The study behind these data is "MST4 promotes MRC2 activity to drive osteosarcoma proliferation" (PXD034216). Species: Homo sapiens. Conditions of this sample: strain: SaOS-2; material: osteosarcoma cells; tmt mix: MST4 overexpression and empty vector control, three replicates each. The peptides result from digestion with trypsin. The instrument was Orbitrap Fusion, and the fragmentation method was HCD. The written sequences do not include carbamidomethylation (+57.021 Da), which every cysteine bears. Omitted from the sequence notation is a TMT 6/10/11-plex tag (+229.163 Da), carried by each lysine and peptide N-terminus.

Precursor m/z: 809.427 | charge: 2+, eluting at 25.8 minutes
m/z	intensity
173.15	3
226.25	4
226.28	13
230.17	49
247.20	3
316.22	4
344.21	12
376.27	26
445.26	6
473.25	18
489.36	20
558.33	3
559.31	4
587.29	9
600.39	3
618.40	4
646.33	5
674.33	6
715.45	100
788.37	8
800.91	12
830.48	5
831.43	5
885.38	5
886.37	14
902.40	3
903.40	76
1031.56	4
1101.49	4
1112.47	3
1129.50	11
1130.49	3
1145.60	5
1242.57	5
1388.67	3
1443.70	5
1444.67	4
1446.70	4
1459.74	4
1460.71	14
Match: NENSNDPELK (99%)
Modified residues: only the fixed ones
Chemical formula: C62[13C]8H114N16[15N]2O25
Intensity explained: 84%
Backbone bonds with an ion: 9 of 9
From protein: DnaJ homolog subfamily C member 10 (DNAJC10, Q8IXB1)
Measured neutral mass: 1616.839 Da
Residues the ladder does not order: none
Annotation:
715.45 → y4+
903.40 → b6+
230.17 → intact tag
376.27 → y1+
489.36 → y2+
473.25 → b2+
886.37 → b6-NH3+
800.91 → prec-NH3++
344.21 → b1+
1129.50 → b8+
587.29 → b3+
788.37 → b5+
445.26 → a2+
674.33 → b4+
1145.60 → y8+
830.48 → y5+
1242.57 → b9+
618.40 → y3+
559.31 → a3+
1101.49 → a8+
316.22 → a1+
1031.56 → y7+
600.39 → y3-H2O+
1112.47 → b8-NH3+